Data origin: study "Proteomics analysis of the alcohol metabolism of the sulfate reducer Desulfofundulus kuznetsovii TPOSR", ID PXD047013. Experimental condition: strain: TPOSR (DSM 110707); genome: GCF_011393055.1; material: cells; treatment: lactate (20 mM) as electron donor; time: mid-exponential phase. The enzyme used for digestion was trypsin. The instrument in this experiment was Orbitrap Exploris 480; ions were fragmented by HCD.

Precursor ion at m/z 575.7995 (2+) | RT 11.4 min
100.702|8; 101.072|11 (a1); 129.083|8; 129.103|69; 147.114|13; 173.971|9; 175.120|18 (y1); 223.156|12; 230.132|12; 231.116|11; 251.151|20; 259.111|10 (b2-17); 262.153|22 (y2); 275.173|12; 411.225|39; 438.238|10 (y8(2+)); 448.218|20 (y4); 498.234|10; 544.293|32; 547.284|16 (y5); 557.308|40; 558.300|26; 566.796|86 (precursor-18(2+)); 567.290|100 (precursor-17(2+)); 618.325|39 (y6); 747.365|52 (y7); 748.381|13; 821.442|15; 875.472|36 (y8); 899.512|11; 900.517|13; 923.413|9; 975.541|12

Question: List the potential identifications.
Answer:
1. QFKEAVGESR - confident, 99%